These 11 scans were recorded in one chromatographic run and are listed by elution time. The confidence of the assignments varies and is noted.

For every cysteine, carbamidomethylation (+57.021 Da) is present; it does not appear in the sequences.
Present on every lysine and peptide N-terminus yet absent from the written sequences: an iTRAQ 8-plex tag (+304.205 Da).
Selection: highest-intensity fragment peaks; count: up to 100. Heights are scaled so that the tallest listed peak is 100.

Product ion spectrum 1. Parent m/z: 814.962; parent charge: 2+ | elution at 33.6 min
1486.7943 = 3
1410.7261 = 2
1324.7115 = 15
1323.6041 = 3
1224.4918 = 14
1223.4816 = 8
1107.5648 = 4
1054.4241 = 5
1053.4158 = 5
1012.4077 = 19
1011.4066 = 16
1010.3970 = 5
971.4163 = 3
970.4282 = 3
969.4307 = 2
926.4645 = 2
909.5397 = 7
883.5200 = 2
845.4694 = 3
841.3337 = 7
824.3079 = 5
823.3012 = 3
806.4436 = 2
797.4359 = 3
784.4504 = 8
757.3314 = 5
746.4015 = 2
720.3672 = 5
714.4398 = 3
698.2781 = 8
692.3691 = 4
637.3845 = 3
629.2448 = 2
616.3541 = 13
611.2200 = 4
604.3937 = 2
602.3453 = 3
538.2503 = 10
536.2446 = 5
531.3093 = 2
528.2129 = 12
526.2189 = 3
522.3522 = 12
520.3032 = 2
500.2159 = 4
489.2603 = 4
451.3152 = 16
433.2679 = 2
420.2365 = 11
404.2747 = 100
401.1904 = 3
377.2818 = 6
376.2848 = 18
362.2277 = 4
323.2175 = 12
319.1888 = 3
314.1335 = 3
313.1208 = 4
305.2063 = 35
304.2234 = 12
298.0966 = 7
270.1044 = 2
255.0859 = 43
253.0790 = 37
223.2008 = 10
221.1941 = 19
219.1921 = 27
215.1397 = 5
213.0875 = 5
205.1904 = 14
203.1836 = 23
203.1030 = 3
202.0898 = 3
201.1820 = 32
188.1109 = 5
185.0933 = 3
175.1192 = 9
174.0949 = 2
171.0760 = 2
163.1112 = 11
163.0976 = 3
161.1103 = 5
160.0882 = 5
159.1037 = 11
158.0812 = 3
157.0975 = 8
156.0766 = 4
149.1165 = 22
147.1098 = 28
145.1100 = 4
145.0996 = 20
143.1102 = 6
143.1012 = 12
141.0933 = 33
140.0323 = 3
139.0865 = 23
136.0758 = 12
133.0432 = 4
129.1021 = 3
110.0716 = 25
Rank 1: PENTVFDAK 80%
Measured neutral mass: 1627.909 Da
Explained peaks:
451.32  y1+
522.35  y2+
531.31  b2+
637.38  y3+
746.40  b4+
784.45  y4+
806.44  precursor-NH3++
845.47  b5+
883.52  y5+
1107.56  b7+

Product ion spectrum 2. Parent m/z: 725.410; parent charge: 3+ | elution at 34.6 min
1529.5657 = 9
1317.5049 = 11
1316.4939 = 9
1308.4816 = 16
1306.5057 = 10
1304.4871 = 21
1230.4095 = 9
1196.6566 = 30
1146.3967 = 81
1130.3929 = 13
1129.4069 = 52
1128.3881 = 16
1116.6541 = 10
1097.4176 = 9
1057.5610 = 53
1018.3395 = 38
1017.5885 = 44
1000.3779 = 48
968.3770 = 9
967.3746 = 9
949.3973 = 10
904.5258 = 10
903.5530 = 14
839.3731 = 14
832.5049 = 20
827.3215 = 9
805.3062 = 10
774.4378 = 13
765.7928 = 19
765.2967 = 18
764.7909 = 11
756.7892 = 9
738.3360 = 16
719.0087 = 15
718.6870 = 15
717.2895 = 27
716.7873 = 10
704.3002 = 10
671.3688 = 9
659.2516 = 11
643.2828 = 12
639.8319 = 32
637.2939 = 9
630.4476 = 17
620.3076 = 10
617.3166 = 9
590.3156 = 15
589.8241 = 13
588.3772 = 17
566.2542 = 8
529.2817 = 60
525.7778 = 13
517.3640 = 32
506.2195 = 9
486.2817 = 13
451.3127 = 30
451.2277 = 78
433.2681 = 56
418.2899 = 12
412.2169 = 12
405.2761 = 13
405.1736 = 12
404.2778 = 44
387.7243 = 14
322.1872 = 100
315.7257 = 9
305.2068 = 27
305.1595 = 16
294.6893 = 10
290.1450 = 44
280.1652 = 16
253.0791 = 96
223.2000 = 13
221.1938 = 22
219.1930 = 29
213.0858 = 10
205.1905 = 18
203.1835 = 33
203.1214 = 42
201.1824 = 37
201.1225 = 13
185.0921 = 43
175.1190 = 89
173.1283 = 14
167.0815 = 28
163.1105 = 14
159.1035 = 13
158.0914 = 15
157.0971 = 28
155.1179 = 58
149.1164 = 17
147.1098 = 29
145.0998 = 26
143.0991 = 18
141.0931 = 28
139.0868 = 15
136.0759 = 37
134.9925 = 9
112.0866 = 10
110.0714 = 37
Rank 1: VILSDANVPGEGEHK as its M+1 isotope 99%
Molecular formula: C81[13C]14H157N25[15N]2O30
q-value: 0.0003
Measured neutral mass: 2173.208 Da (M+1 peak)
Explained peaks:
110.07  imm H
294.69  y2++
387.72  y4++
404.28  b1+
451.31  y1+
517.36  b2+
529.28  y7++
588.38  y2+
630.45  b3+
774.44  y4+
832.50  b5+
903.55  b6+
1017.59  b7+
1057.56  y7+
1116.65  b8+

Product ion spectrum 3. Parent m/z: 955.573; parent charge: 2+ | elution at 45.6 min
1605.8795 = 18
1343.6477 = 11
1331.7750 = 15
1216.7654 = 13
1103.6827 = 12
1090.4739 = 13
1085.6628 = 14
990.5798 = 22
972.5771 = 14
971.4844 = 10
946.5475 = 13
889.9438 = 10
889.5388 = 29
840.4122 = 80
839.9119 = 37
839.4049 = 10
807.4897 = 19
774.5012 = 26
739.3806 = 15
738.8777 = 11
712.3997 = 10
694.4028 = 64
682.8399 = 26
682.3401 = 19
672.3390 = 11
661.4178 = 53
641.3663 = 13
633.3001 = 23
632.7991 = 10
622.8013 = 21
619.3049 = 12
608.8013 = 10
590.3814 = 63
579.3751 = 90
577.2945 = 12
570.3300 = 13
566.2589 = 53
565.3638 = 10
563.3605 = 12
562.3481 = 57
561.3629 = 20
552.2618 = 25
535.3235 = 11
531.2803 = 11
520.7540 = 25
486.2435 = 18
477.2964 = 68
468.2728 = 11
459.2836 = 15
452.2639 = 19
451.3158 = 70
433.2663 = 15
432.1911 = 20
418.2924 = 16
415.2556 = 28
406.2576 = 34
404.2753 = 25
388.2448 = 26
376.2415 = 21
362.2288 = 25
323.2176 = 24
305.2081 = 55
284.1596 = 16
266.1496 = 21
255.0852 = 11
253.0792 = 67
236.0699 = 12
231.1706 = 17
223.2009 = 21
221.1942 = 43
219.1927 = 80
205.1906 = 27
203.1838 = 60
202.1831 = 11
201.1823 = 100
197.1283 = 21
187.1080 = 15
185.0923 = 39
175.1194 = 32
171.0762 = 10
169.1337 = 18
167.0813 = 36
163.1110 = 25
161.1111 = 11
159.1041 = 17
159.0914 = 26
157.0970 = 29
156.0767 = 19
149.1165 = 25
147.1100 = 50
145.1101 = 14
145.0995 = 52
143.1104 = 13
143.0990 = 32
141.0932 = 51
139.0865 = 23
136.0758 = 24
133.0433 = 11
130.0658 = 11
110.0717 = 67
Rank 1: TAIAIDTIIN(deam)QK 99%
Molecular formula: C71[13C]14H148N20[15N]2O26
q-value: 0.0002
Measured neutral mass: 1909.131 Da
Explained peaks:
406.26  b1+
451.32  y1+
459.28  b2-H2O+
477.30  b2+
561.36  y2-H2O+
562.35  y2-NH3+
579.38  y2+
590.38  b3+
661.42  b4+
694.40  y3+
774.50  b5+
807.49  y4+
889.54  b6+
972.58  b7-H2O+
990.58  b7+
1085.66  b8-H2O+
1216.77  b9+
1331.78  b10+

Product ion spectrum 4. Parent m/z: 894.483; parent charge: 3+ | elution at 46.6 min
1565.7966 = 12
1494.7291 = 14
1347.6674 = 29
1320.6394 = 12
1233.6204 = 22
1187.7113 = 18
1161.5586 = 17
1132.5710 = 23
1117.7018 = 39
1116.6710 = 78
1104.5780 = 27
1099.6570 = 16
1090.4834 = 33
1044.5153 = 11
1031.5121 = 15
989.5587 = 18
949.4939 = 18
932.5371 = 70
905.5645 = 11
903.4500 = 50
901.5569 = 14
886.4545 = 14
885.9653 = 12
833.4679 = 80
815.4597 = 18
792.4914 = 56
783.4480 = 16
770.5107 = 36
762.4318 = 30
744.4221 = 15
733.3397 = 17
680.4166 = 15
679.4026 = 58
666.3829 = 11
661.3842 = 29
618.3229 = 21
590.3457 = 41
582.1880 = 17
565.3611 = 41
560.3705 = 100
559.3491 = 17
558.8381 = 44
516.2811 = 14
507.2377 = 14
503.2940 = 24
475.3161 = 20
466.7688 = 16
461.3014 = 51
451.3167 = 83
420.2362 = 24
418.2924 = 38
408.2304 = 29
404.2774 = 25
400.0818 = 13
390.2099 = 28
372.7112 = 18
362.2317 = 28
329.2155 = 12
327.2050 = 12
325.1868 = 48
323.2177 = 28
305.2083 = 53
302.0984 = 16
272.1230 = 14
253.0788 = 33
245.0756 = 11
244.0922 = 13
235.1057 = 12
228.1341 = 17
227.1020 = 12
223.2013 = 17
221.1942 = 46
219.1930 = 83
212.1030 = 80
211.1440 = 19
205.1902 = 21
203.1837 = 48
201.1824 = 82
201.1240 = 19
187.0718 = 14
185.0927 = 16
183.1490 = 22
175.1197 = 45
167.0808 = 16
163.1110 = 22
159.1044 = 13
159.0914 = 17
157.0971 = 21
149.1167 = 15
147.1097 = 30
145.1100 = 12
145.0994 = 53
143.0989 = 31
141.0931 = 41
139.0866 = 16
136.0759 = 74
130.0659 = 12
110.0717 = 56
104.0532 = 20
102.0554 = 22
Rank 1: GLDATAVGDEGGFAPNILNNK 99%
Molecular formula: C103[13C]14H189N31[15N]2O38
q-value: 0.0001
Measured neutral mass: 2680.427 Da
Explained peaks:
102.06  imm E
228.13  int(AVG)
244.09  int(EGG)
272.12  int(VGD)
302.10  int(GDE)
325.19  int(PNI)
362.23  b1+
451.32  y1+
475.32  b2+
558.84  y7++
565.36  y2+
590.35  b3+
661.38  b4+
679.40  y3+
744.42  b5-H2O+
762.43  b5+
792.49  y4+
815.46  b6-H2O+
833.47  b6+
905.56  y5+
932.54  b7+
989.56  b8+
1099.66  y7-NH3+
1104.58  b9+
1116.67  y7+
1187.71  y8+
1233.62  b10+
1347.67  b12+
1494.73  b13+
1565.80  b14+

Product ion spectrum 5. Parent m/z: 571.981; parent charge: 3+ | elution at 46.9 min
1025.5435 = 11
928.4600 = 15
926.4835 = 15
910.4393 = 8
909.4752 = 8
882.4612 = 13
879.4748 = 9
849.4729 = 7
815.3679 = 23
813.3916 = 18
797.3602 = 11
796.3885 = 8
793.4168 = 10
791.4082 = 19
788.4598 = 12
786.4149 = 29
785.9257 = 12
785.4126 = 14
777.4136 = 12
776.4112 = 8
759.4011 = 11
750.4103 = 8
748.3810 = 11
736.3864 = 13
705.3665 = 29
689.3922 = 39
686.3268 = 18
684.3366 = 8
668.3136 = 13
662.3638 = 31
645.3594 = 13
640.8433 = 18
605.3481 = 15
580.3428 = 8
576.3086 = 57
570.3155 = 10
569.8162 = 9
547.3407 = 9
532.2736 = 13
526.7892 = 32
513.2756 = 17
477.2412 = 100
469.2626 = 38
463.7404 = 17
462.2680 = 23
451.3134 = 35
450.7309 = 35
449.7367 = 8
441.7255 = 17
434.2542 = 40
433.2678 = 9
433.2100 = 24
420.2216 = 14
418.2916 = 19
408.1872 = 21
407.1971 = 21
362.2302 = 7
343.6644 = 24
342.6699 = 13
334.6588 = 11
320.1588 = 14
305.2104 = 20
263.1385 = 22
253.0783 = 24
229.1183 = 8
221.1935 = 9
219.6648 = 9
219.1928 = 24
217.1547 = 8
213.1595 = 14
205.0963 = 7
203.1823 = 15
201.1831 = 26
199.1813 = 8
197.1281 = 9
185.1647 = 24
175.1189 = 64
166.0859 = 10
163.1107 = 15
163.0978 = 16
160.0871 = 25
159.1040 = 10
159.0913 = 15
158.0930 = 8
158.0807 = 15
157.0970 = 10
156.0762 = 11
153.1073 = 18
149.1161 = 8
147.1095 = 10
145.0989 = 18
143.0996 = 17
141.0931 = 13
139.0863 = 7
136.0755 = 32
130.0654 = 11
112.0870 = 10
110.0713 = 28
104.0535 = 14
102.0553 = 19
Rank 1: EIDEIVLVGGSTR, carrying a sodium ion in place of a proton (+21.982 Da) at an undetermined site 90%
Measured neutral mass: 1712.921 Da
Explained peaks:
102.06  imm E
112.09  imm R-NH3
158.09  y1-NH3+
175.12  y1+
305.21  cleaved tag
420.22  y4+
434.25  b1+
477.24  y5+
526.79  y10++
547.34  b2+
576.31  y6+
640.84  y12++
662.36  b3+
689.39  y7+
788.46  y8+
813.39  b4+
926.48  b5+
1025.54  b6+

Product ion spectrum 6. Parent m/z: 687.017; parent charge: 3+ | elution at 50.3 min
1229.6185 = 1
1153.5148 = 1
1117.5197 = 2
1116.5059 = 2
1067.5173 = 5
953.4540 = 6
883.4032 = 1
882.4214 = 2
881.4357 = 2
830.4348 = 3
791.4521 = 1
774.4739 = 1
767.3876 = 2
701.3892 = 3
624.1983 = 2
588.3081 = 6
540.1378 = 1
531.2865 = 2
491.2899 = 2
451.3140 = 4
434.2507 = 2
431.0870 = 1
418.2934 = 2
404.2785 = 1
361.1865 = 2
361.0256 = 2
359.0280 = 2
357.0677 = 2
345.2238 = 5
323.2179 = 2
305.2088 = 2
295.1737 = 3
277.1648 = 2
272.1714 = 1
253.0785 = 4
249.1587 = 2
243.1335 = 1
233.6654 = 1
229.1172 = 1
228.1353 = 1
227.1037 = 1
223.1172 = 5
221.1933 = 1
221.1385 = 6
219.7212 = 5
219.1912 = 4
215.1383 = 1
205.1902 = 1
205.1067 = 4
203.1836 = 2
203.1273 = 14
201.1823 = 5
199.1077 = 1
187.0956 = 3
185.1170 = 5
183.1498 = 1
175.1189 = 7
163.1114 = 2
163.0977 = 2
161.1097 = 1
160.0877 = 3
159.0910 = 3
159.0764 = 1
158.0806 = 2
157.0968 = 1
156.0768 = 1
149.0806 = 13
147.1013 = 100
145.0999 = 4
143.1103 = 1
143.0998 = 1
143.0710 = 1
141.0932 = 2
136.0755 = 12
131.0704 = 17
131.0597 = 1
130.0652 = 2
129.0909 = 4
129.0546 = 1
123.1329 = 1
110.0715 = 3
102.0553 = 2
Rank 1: EAFN(deam)N(deam)AYLELGGLGER 85%
Molecular formula: C84[13C]7H139N22[15N]O31
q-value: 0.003
Measured neutral mass: 2058.029 Da
Explained peaks:
102.06  imm E
136.08  imm Y
175.12  y1+
361.19  y3+
434.25  b1+
531.29  y5+
588.31  y6+
701.39  y7+
767.39  b4+
830.43  y8+
882.42  b5+
953.45  b6+
1116.51  b7+
1229.62  b8+

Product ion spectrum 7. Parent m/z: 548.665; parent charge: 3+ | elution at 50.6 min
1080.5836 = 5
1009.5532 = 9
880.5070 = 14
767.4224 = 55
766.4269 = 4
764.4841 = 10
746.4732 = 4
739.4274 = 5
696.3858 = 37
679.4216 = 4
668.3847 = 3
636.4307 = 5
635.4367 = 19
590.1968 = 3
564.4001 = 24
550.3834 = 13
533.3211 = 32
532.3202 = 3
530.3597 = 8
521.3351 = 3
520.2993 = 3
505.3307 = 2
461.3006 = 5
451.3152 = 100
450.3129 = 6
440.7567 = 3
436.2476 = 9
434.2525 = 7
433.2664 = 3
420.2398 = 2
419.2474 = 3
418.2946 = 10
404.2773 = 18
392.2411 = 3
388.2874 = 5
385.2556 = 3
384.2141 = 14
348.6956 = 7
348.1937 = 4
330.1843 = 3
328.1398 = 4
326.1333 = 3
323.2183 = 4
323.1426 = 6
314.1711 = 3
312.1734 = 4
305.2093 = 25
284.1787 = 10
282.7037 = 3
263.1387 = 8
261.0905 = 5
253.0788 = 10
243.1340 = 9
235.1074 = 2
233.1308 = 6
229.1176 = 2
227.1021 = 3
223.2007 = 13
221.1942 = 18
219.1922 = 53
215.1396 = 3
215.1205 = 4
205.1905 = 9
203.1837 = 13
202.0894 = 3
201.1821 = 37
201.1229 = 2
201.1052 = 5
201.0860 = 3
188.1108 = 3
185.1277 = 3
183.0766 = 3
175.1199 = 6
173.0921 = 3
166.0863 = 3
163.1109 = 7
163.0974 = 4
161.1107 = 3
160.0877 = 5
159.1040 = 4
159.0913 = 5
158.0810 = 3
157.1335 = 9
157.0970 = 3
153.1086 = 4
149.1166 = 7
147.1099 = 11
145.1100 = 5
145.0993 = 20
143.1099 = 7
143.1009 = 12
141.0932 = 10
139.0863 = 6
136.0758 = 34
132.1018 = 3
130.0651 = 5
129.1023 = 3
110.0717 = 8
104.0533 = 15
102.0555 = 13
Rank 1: VEYAIEAIK 99%
Molecular formula: C62[13C]14H126N16[15N]2O21
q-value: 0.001
Measured neutral mass: 1642.973 Da
Explained peaks:
102.06  imm E
136.08  imm Y
282.70  y2++
305.21  cleaved tag
314.17  int(AIE)
404.28  b1+
451.32  y1+
505.33  a2+
533.32  b2+
564.40  y2+
635.44  y3+
668.38  a3+
696.39  b3+
739.43  a4+
746.47  y4-H2O+
764.48  y4+
767.42  b4+
880.51  b5+
1009.55  b6+
1080.58  b7+

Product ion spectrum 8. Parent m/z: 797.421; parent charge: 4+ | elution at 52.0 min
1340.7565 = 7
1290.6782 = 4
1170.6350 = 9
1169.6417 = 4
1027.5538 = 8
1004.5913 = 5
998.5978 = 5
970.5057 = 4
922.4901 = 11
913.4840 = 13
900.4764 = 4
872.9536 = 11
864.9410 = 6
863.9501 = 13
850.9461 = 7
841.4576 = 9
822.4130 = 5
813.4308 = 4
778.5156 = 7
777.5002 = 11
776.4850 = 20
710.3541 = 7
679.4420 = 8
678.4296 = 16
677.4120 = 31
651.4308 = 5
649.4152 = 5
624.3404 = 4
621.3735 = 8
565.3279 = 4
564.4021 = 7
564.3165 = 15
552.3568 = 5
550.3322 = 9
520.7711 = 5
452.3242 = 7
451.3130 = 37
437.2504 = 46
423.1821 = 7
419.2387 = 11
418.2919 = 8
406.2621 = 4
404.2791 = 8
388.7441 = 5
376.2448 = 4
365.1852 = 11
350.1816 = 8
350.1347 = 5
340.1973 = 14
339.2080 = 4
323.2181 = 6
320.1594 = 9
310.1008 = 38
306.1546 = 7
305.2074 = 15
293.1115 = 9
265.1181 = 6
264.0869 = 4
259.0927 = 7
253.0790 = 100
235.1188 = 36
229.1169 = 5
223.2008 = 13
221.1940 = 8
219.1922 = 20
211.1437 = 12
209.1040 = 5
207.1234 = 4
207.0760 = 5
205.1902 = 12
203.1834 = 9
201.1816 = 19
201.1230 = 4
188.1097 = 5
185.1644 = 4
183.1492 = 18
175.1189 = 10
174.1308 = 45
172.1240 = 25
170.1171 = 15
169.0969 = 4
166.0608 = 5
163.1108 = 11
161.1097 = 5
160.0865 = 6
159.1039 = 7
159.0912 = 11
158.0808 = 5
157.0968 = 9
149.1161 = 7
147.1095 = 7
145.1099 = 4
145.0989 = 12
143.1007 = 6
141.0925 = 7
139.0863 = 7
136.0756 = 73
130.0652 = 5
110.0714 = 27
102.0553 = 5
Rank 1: TTGIVLDSGDGVSHTVPIYEGYALPHAI 90%
Molecular formula: C137[13C]7H224N35[15N]O45
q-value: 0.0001
Measured neutral mass: 3185.655 Da
Explained peaks:
102.06  imm E
110.07  imm H
136.08  imm Y
306.15  int(PHA)
340.20  y3+
350.13  int(YEG)
406.26  b1+
419.24  y4-H2O+
437.25  y4+
550.33  y5+
621.37  y6+
649.42  a4+
677.41  b4+
776.49  b5+
813.43  b14-H2O++
841.46  y8+
863.95  b15-H2O++
872.95  b15++
913.48  b16-H2O++
922.49  b16++
970.51  y9+
1004.59  b7+
1027.55  b18++

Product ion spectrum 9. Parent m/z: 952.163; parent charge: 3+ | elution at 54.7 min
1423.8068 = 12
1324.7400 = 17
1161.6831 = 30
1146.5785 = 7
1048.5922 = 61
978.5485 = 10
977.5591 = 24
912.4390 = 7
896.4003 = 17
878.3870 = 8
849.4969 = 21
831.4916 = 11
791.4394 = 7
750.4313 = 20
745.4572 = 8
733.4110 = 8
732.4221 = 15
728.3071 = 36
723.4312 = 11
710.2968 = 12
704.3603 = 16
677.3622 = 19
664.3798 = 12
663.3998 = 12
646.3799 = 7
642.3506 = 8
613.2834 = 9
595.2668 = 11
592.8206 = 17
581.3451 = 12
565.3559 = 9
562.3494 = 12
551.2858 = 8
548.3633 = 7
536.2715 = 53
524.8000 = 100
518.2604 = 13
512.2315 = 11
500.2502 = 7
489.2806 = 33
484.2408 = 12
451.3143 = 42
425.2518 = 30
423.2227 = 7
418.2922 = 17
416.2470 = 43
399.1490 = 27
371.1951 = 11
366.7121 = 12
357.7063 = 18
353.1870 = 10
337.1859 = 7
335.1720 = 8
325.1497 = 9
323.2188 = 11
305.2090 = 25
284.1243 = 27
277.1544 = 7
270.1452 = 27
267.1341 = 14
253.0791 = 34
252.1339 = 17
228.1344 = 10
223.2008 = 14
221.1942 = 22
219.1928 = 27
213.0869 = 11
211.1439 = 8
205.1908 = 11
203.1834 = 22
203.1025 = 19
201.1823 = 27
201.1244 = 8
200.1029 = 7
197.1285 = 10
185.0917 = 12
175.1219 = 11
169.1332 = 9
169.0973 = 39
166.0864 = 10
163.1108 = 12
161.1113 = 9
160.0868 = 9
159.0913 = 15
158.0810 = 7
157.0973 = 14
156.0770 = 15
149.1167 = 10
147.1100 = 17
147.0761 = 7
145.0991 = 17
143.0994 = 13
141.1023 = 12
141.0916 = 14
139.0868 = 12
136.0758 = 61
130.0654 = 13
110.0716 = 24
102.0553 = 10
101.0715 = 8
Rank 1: GSITSVQAIYVPADDLTDPAPATTF 99%
Molecular formula: C121[13C]7H200N29[15N]O43
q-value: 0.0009
Measured neutral mass: 2853.467 Da
Explained peaks:
101.07  imm Q
136.08  imm Y
166.09  y1+
252.13  int(PAT-H2O)
267.13  y2+
270.15  int(PAT)
284.12  int(PAD)
337.19  int(PAPA)
371.20  int(PATT)
399.15  int(PADD)
512.23  int(PADDL)
518.26  y5-H2O+
536.27  y5+
562.35  b3+
613.28  int(PADDLT)
663.40  b4+
704.36  y7+
732.42  b5-H2O+
750.43  b5+
831.49  b6-H2O+
849.50  b6+
977.56  b7+
1048.59  b8+
1161.68  b9+
1324.74  b10+
1423.81  b11+

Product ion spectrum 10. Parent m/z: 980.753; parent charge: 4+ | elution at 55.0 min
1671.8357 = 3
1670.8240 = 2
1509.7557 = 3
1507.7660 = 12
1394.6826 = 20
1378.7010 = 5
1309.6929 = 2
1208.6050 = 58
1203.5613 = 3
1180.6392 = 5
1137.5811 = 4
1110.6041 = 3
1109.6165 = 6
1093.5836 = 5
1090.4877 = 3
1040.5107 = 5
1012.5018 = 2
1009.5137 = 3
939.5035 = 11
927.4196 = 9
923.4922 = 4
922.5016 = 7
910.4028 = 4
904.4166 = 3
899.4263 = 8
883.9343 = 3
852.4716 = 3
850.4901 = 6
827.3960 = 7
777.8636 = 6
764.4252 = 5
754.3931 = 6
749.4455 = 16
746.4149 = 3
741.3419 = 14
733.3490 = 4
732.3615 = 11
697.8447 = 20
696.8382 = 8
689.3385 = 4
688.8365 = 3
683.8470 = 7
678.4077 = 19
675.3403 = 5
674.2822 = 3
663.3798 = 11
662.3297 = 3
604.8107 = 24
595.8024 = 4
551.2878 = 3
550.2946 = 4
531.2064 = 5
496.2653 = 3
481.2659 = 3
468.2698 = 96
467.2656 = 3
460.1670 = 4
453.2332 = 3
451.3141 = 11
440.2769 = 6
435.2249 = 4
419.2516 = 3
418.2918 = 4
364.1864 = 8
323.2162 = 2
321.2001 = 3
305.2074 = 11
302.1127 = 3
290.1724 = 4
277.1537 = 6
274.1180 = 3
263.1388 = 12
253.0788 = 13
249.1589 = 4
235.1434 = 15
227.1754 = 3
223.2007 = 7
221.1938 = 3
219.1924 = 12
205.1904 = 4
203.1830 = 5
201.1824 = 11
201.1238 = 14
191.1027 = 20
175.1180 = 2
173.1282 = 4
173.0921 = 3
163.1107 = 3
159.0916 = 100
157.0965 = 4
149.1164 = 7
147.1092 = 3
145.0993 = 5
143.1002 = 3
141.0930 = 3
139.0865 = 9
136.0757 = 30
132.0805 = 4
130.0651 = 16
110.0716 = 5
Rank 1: NMITGTSQADCAVLIVAAGTGEFEAGISKNGQT 85%
Molecular formula: C152[13C]14H275N45[15N]2O57S2
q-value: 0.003
Measured neutral mass: 3918.983 Da
Explained peaks:
419.25  b1+
550.29  b2+
663.38  b3+
746.41  b4-H2O+
764.43  b4+
922.50  b6+
1009.51  b7+
1012.50  y18-NH3++
1137.58  b8+
1208.61  b9+

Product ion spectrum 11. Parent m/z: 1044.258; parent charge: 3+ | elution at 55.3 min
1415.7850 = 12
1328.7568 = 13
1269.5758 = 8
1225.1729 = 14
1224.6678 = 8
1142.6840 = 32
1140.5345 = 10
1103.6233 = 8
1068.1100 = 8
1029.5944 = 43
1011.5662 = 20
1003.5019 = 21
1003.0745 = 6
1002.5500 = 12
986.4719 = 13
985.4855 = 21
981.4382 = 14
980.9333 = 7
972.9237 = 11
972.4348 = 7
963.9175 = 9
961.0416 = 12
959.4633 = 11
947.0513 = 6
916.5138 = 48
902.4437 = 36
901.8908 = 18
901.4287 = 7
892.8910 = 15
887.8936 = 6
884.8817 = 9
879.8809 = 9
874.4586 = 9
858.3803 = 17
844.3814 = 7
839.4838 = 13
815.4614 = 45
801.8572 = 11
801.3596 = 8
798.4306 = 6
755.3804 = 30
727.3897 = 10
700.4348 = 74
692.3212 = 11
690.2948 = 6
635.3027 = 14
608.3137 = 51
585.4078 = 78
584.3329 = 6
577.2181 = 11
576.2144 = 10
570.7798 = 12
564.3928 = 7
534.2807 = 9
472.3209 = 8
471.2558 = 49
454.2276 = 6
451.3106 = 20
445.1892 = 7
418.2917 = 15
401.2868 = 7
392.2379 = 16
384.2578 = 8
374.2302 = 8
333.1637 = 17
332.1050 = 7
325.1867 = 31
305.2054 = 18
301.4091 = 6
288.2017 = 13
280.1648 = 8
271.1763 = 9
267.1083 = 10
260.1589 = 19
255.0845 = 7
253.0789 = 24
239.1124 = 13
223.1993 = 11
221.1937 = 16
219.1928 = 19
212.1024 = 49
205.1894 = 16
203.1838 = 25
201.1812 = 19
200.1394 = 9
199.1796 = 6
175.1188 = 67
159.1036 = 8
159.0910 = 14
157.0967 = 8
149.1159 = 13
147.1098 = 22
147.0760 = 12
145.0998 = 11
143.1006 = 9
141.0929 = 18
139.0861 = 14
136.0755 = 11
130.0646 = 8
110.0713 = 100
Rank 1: NDEELNKLLSGVTIAQGGVLPNIQ 90%
Molecular formula: C123[13C]14H232N36[15N]2O44
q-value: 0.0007
Measured neutral mass: 3129.752 Da
Explained peaks:
147.08  y1+
260.16  y2+
454.23  y4-NH3+
471.26  y4+
534.28  b2+
584.33  y5+
839.48  b9++
961.04  b12++
1002.55  b13-H2O++
1011.57  b13++
1068.11  b14++
1103.62  b15++
1224.67  b18++
1225.17  b18++ isotope

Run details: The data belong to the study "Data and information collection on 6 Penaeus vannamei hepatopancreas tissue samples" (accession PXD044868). Species of origin: Penaeus vannamei. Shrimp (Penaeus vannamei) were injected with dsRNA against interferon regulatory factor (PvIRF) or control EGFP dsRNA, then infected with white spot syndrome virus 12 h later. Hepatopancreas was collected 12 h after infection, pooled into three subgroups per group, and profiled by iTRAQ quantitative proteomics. Conditions of this sample: material: hepatopancreas; treatment: white spot syndrome virus infection; time: 12 h post infection. Proteolytic enzyme: trypsin. The instrument was Q Exactive HF.